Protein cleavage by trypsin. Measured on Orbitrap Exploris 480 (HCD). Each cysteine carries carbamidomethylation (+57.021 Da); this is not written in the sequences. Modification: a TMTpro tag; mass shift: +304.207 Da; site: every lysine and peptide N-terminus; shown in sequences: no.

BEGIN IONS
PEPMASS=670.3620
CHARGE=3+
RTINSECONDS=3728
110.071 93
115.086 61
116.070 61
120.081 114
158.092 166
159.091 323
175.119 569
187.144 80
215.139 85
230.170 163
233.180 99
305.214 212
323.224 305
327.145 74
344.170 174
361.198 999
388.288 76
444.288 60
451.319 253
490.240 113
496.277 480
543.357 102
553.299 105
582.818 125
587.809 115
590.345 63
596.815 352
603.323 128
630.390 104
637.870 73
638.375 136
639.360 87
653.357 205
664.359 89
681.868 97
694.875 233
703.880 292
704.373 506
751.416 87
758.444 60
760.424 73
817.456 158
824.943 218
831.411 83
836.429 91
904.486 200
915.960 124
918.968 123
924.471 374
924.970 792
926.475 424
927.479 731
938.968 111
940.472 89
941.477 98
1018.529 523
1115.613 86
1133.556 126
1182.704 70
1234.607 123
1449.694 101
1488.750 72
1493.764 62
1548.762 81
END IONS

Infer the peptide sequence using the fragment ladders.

Precursor m/z 670.3620, charge 3+, neutral mass 2008.064 Da.

y ions in order from the C-terminus, measured from water plus a proton (19.018):
y1 175.119: +156.101 = R
y2 361.198: +186.079 = W
y3 490.240: +129.042 = E
y4 603.323: +113.083 = L/I
y5 704.373: +101.050 = T
y6 817.456: +113.083 = L/I
y7 904.486: +87.030 = S
y8 1018.529: +114.043 = N
y9 1133.556: +115.027 = D
y10 1234.607: +101.051 = T
y12 1449.694: +215.087 = a gap consistent with N + T, or Q + S
y13 1548.762: +99.068 = V
MH+ exceeds the last y ion by 460.31, corresponding to R with the terminal +304.21

Sequence with mass gaps: RV<215.087>TDNSLTLEWR. Leu and Ile weigh the same, so both are written L.

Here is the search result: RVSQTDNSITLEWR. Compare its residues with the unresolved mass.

215.087 Da is SQ, whose residues add up to 215.091.
Whole peptide: calculated 2008.066 Da, measured 2008.064.

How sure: 0.99
Matched peaks: 158.09 (y_1-NH3), 159.09 (imm. W), 175.12 (y_1), 187.14 (int(IT-CO)), 215.14 (int(IT)), 305.21 (whole tag), 344.17 (y_2-NH3), 361.20 (y_2), 490.24 (y_3), 496.28 (b_6++), 543.36 (b_2-NH3), 553.30 (b_7++), 587.81 (b_8-H2O++), 596.82 (b_8++), 603.32 (y_4), 630.39 (b_3-NH3), 653.36 (b_9++), 664.36 (parent-H2O+++), 694.88 (b_10-H2O++), 703.88 (b_10++), 704.37 (y_5), 751.42 (b_11-H2O++), 758.44 (b_4-NH3), 760.42 (b_11++), 817.46 (y_6), 824.94 (b_12++), 904.49 (y_7), 1018.53 (y_8), 1133.56 (y_9), 1234.61 (y_10), 1449.69 (y_12), 1548.76 (y_13)